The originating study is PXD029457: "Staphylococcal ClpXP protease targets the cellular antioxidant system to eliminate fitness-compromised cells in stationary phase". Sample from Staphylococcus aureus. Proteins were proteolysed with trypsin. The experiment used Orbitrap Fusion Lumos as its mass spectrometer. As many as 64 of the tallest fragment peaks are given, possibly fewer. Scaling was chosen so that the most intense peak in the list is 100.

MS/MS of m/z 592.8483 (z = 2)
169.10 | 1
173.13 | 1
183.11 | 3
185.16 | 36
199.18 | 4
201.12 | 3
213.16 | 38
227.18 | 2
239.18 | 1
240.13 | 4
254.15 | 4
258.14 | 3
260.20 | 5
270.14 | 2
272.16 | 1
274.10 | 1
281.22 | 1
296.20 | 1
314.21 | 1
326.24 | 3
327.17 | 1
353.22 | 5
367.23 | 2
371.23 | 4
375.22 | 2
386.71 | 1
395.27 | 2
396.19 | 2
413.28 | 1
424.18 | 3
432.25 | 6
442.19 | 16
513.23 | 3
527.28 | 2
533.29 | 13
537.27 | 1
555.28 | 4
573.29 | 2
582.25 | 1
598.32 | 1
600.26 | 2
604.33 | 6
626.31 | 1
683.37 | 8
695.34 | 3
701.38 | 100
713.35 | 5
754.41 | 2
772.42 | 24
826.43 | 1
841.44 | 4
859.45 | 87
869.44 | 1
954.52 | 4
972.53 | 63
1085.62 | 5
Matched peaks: 169.10 [internal AP]; 173.13 [internal IS-CO]; 183.11 [internal IS-H2O]; 185.16 [a2]; 199.18 [internal LI-CO]; 201.12 [internal IS]; 213.16 [b2]; 227.18 [internal LI]; 240.13 [internal APA]; 254.15 [internal ISA-H2O]; 260.20 [y2]; 270.14 [internal PAT]; 272.16 [internal ISA]; 274.10 [internal TGD]; 296.20 [internal LIS-H2O]; 314.21 [internal LIS]; 326.24 [b3]; 327.17 [internal SAPA]; 375.22 [y3]; 386.71 [y8++]; 395.27 [b4-H2O]; 413.28 [b4]; 432.25 [y4]; 442.19 [internal PATGD]; 533.29 [y5]; 555.28 [internal PATGDL]; 604.33 [y6]; 683.37 [y7-H2O]; 701.38 [y7]; 754.41 [y8-H2O]; 772.42 [y8]; 841.44 [y9-H2O]; 859.45 [y9]; 954.52 [y10-H2O]; 972.53 [y10]; 1085.62 [y11]
Candidate: VLISAPATGDLK
Confidence: 99%
Mods: none
Chemical formula: C53H93N13O17
Calculated monoisotopic mass: 1183.6812 Da
Precursor error: +0.7 ppm
Share of listed intensity explained: 91%
Bonds covered: 10 of 11
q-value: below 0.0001